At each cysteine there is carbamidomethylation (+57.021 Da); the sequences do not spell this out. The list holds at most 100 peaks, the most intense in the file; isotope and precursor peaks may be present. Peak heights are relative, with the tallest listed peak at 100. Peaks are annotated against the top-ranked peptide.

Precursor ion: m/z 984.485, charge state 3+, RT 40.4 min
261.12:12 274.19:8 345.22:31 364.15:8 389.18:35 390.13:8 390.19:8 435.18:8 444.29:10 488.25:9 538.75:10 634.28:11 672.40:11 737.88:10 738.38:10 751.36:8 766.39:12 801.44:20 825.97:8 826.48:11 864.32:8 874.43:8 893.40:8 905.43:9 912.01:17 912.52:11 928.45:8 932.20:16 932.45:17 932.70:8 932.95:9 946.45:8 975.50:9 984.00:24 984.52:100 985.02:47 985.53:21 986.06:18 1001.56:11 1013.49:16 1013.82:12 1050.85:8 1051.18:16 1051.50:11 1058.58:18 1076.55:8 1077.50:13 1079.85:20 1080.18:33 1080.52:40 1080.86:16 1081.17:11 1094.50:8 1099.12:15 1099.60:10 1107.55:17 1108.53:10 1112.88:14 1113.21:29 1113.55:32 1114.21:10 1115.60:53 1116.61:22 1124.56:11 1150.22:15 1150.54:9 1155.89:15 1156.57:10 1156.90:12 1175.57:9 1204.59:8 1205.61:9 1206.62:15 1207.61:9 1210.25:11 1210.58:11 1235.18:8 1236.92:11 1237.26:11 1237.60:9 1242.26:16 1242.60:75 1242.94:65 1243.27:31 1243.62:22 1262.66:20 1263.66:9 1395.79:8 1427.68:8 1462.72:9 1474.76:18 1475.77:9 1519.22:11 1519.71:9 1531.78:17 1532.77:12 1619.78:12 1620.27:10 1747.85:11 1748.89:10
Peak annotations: y2 = 274.19, y3 = 345.22, y4 = 444.29, y6 = 672.40, y7 = 801.44, y9 = 1001.56, y10 = 1058.58, y11 = 1115.60, y12 = 1262.66, y14 = 1474.76, y14(2+) = 737.88, y15 = 1531.78, y15(2+) = 766.39, y17 = 1747.85, y17(2+) = 874.43, b3 = 364.15, b4 = 435.18, b7 = 634.28, b10 = 905.43, b13 = 1204.59, y22-17(2+) = 1107.55, y14(2+) M+1 = 738.38, y11 M+1 = 1116.61, b13 M+1 = 1205.61, y12 M+1 = 1263.66, y14 M+1 = 1475.77, y15 M+1 = 1532.77
Putative IDs:
1. AYEAAGASAISVLTDGPDFGGSLEDLVAVR, probable
Mods: none | Molecular formula: C129H203N33O46 | Share of listed intensity explained: 24% | Bonds covered: 16 of 29 | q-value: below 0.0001 | Protein match: Indole-3-glycerol phosphate synthase (trpC, Q1CZH5) | Position in protein: 75-104 | Taxon: Myxococcus xanthus | Measured neutral mass: 2950.433 Da | Order not fixed by the main ion series: A1-E3, A5-A7, S8-I10, S11-L13, T14-D15, P17-D18, S22-L23, D25-L26, V29-R30

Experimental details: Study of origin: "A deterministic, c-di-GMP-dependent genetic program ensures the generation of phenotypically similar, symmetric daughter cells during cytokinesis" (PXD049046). Sample origin: Myxococcus xanthus. Sample conditions: material: cells; treatment: biotin 100 µM and cephalexin 35 µg/ml; time: 4 h; medium: 1% CTT liquid medium; extract: streptavidin enrichment of biotinylated proteins, on-bead tryptic digest. Proteolysis: trypsin. For these measurements the instrument was Orbitrap Exploris 480 and fragmentation was done by HCD.